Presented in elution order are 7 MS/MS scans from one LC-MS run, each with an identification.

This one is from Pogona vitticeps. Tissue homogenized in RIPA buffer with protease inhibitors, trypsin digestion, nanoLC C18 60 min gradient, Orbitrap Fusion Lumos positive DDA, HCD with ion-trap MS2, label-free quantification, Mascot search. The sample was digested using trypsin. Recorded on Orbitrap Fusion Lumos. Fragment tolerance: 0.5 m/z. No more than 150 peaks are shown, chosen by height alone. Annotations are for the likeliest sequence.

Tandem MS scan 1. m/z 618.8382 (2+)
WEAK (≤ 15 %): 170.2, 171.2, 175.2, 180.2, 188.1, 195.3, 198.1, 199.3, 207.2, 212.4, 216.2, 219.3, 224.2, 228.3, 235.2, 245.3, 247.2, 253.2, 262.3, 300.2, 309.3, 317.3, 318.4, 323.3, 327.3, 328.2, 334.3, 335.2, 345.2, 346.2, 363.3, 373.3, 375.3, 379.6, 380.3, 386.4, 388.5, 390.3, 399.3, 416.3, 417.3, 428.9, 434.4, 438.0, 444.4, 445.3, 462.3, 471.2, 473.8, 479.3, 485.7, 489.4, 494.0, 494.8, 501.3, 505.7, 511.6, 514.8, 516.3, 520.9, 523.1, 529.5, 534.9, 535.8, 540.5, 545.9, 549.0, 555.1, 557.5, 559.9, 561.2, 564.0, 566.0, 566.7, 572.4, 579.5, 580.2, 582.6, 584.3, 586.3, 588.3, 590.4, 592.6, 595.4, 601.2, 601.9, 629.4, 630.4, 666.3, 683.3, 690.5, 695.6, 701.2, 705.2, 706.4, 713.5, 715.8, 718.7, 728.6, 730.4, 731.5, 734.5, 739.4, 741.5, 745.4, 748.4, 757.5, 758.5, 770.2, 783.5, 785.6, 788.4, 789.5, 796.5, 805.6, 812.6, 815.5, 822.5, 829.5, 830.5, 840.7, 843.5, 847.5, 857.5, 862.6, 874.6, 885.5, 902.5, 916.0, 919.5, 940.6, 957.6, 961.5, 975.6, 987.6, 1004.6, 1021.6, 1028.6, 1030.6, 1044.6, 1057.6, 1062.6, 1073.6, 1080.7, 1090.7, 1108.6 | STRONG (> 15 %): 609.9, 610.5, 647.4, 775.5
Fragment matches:
647.4 → y6
609.9 → parent-H2O++
775.5 → y7
874.6 → y8
1021.6 → y9
555.1 → y10++
511.6 → y9++
363.3 → b3
388.5 → y7++
345.2 → b3-H2O
216.2 → b2
462.3 → b4
444.4 → b4-H2O
1108.6 → y10
489.4 → y4
438.0 → y8++
Putative peptide: QSFVKGTVQSR - 0.99

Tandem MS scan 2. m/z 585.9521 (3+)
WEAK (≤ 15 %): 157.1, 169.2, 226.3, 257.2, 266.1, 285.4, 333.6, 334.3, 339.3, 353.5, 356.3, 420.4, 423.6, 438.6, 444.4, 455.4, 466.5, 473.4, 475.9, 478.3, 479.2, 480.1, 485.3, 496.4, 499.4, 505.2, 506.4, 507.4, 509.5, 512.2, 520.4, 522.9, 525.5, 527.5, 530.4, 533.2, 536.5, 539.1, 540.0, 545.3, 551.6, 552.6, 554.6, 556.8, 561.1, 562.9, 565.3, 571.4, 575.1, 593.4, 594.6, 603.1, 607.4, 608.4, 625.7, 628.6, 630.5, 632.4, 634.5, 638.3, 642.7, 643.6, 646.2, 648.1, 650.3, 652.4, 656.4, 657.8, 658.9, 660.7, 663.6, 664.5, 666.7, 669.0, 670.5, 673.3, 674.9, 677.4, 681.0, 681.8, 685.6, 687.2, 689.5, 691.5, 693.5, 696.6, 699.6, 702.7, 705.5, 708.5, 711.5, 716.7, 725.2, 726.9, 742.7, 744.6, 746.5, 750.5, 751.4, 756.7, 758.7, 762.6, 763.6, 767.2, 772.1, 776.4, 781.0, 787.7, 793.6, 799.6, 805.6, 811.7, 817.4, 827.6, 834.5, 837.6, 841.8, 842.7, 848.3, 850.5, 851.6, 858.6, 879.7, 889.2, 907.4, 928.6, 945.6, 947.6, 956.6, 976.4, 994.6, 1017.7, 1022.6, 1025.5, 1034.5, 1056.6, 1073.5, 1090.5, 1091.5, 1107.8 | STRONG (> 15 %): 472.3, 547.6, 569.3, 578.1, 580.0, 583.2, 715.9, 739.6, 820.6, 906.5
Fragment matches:
569.3 → b4
580.0 → parent-H2O+++
906.5 → y8
472.3 → b3
607.4 → y5
1090.5 → y10
478.3 → y4
850.5 → b7
473.4 → b3 M+1
608.4 → y5 M+1
1091.5 → y10 M+1
851.6 → b7 M+1
Putative peptide: RWEPPPSGNQETTTR - 0.95

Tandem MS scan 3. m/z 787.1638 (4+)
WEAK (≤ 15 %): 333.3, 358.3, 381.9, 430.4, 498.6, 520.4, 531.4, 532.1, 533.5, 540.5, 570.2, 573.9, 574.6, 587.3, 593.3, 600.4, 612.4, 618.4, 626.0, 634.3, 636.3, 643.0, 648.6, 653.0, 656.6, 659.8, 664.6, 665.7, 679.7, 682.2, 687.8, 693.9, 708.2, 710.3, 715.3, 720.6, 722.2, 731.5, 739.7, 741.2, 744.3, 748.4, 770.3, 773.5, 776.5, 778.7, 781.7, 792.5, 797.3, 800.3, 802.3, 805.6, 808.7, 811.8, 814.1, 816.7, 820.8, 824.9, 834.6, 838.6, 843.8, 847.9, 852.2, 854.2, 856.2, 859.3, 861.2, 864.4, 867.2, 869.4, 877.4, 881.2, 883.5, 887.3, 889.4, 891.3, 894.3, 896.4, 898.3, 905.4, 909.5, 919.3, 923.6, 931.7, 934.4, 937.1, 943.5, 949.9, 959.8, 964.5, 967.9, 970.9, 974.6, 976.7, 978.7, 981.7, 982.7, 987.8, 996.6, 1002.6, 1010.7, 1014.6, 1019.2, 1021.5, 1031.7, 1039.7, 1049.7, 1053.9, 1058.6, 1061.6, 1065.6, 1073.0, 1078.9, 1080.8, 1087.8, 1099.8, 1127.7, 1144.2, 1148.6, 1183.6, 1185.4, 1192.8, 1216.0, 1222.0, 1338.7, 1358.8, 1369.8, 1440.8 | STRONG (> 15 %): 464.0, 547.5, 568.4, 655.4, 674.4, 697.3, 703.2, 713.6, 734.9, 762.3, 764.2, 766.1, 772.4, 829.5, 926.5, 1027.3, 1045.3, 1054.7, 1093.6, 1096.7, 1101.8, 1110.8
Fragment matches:
926.5 → y10
697.3 → y7-H2O or b21-H2O+++
464.0 → y10++
1110.8 → b22++
1045.3 → b21-H2O++
1093.6 → b10
1027.3 → y22++
829.5 → y9
762.3 → b7
1101.8 → b22-H2O++
547.5 → b10++
568.4 → b5
772.4 → y8
655.4 → b19+++
674.4 → b20+++
859.3 → b8
889.4 → b17++
715.3 → y7
381.9 → b7++
593.3 → b17+++
358.3 → y7++
1039.7 → y11
978.7 → y21++
618.4 → y6
333.3 → y3 or b6++
430.4 → b8++
773.5 → y8 M+1
1440.8 → y16
1369.8 → y15
1358.8 → b13
Putative peptide: NRPTVPPPPHPPAPHLAGEGSLPGGPPSTASR - 0.99

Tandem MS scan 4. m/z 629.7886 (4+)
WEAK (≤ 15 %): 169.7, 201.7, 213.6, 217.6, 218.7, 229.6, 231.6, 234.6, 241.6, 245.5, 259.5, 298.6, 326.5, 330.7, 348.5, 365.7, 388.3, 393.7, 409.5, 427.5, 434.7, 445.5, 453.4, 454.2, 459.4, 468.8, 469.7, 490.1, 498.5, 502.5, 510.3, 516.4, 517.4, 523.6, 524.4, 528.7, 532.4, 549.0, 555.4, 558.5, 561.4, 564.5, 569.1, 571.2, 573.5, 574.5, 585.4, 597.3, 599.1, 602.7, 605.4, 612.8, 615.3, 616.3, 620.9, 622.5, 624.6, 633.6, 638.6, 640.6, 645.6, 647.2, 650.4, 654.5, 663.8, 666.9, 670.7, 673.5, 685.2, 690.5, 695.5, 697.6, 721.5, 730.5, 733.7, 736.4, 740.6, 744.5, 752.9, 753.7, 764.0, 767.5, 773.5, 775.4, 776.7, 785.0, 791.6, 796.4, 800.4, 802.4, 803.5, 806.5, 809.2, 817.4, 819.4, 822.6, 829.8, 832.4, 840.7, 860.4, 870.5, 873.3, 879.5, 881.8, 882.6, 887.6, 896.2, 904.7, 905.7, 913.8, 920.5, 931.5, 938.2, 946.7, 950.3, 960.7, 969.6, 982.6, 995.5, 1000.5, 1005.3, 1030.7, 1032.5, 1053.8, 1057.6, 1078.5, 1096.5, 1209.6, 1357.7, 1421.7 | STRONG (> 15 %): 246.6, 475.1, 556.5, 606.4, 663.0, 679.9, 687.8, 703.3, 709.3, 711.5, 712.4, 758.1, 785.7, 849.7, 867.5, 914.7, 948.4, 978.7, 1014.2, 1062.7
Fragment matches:
711.5 → y12++
1014.2 → y17++
758.1 → y19+++
978.7 → y16++
849.7 → y14++
663.0 → y11++
948.4 → b8
867.5 → y7
1062.7 → y18++
785.0 → y13++
819.4 → b7
931.5 → b8-NH3
730.5 → y6
840.7 → y14-H2O++
605.4 → y10++
913.8 → y15++
969.6 → y16-H2O++
690.5 → b6
995.5 → y8
1096.5 → y9
616.3 → y5
561.4 → b5
1421.7 → y12
1209.6 → y10
Putative peptide: MNFPAEEEFPDLTKHNNHM[Oxidation]AK - 0.99

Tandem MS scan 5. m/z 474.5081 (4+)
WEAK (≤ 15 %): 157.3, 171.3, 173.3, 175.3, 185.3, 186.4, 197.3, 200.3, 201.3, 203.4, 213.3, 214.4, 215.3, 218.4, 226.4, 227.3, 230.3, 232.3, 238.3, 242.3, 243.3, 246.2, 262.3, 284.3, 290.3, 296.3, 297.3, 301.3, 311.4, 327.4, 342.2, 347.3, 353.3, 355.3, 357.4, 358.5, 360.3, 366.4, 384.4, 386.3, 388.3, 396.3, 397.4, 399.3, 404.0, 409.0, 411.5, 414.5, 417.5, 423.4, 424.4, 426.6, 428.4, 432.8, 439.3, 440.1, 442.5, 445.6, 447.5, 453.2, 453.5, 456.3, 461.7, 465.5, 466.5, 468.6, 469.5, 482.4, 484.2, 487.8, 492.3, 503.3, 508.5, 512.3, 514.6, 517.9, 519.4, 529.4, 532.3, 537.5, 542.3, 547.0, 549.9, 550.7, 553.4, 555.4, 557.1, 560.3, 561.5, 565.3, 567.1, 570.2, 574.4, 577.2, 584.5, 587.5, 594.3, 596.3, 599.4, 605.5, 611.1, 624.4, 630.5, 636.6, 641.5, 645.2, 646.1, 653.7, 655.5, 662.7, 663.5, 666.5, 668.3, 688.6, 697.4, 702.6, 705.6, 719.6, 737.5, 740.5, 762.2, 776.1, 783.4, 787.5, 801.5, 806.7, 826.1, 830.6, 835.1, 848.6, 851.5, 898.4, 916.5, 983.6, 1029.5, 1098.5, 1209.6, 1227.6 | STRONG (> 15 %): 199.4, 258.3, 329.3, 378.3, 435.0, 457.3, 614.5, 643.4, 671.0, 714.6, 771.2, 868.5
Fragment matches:
714.6 → y12++
435.0 → y7++
671.0 → y11++
614.5 → y10++
868.5 → y7
771.2 → y13++
643.4 → y5
605.5 → y10-H2O++
835.1 → y15++
549.9 → y9++
1227.6 → y10
512.3 → y4
705.6 → y12-H2O++
227.3 → b2
1098.5 → y9
492.3 → y8++
983.6 → y8
355.3 → b4
284.3 → b3
555.4 → b6
Putative peptide: LIGALSIEDDPKMLHSR - 0.99

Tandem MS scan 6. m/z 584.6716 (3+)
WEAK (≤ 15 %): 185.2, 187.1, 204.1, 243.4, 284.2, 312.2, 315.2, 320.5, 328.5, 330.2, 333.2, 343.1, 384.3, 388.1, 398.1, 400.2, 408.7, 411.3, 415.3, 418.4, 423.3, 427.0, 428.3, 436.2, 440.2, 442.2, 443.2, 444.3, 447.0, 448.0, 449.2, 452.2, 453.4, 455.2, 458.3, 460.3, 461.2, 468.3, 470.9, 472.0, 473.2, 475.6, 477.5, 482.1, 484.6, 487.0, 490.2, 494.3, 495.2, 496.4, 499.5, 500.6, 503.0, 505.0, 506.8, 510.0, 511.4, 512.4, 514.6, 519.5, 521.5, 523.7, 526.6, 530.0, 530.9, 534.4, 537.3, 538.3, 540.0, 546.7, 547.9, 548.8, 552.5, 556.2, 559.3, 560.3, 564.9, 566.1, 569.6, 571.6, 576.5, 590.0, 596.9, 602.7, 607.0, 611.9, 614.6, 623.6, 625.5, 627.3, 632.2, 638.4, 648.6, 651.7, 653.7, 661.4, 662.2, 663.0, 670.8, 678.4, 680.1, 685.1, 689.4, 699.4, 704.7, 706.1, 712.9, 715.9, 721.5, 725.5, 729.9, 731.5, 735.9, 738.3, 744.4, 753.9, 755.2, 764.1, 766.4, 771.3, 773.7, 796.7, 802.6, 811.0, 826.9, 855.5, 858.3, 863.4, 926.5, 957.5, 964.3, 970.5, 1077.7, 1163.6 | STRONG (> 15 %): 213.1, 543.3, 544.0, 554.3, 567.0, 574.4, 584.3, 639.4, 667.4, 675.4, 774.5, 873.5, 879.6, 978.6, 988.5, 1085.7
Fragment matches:
667.4 → b7
879.6 → b9
675.4 → y6
774.5 → y7
639.4 → a7
978.6 → b10
554.3 → b6
574.4 → y5
873.5 → y8
988.5 → y9
543.3 → y10++
1085.7 → y10
461.2 → y4
490.2 → b10++
440.2 → b4 or b9++
444.3 → y4-NH3
495.2 → y9++
333.2 → y3
1077.7 → b11
204.1 → y2
Putative peptide: ARVLGGLPDVVTIQEGK - 0.99

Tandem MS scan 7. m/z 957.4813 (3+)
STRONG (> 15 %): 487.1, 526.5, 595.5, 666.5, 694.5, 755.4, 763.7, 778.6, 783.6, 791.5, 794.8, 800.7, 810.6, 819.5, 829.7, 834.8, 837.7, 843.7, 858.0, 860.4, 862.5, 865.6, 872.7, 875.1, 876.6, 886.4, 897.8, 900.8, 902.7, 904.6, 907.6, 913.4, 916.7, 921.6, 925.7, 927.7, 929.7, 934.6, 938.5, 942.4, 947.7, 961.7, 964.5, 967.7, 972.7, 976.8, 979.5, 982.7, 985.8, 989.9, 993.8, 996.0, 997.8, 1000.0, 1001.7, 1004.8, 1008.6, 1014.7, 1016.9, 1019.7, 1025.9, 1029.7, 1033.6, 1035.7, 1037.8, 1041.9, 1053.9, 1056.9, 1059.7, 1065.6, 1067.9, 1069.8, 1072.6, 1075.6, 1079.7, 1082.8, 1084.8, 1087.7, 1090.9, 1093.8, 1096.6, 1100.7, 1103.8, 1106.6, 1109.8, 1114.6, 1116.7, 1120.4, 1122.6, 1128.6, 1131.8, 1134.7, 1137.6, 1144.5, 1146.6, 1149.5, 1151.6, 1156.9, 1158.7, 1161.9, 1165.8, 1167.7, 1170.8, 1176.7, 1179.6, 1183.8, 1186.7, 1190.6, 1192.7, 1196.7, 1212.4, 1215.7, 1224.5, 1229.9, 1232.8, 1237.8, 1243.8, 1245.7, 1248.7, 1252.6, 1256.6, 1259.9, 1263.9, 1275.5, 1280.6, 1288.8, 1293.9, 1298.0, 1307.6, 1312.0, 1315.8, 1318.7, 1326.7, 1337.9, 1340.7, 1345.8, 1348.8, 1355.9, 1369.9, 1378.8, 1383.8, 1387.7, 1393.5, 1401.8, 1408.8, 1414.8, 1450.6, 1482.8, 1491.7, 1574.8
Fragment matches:
1059.7 → y9
972.7 → y8
886.4 → y16++
1100.7 → b11
1029.7 → b10
1158.7 → y10
837.7 → y15++
1245.7 → y11
921.6 → y17++
819.5 → b8
1232.8 → y23++
1348.8 → b26++
778.6 → y6
Putative peptide: SMTSPLSDLPAPPPYASVSPPPETLYR - 0.90